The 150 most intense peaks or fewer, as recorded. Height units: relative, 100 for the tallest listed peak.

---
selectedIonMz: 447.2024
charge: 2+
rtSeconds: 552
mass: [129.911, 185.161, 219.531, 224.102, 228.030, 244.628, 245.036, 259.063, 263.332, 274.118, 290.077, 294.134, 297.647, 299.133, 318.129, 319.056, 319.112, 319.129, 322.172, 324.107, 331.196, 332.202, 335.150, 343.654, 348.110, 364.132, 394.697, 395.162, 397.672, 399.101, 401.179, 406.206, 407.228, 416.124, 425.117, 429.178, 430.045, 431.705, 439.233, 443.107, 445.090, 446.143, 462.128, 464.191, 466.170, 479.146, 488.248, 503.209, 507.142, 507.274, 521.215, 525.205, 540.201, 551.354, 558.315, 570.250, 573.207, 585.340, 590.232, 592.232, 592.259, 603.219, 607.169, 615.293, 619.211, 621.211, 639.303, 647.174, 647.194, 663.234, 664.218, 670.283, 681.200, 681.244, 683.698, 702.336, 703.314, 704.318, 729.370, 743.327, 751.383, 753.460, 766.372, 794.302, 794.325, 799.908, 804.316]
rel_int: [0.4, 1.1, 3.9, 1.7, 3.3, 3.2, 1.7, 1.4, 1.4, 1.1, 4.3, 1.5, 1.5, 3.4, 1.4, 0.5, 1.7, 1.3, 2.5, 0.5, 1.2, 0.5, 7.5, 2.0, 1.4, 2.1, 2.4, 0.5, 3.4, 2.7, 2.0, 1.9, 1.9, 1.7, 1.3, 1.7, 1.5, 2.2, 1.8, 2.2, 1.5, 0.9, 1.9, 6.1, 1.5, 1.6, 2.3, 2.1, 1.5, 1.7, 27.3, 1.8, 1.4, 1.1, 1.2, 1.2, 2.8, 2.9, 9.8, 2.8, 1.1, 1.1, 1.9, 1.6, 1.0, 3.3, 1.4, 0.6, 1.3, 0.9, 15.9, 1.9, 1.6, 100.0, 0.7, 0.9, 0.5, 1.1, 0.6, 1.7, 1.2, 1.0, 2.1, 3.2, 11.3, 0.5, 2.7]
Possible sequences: {"VIC(cam)GEC(cam)R": "99%"}
PTMs: carbamidomethylation on C3 and carbamidomethylation on C6
Monoisotopic mass: 892.3895 Da
Error: +0.8 ppm
Bond coverage: 5 of 6
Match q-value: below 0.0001
Source protein: DUF192 domain-containing protein (BruAb1_1267, Q57CM9)
Neutral mass: 892.390 Da
Order taken from the database: C6-R7
Peak assignments: 335.150 -> y2 +C(cam)R, 464.191 -> y3 +E, 521.215 -> y4 +G, 681.244 -> y5 +C(cam), 794.325 -> y6 +I, 397.672 -> y6^2, 318.129 -> y2-NH3, 503.209 -> y4-H2O, 663.234 -> y5-H2O, 664.218 -> y5-NH3

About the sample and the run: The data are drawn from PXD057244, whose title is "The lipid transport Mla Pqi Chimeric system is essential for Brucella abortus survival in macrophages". Sample origin: Brucella abortus. Experimental condition: material: cell lysate; extract: Strep-tag affinity pull-down of MpcA (MagStrep XT beads). Proteolytic enzyme: trypsin. MS instrument: timsTOF Pro.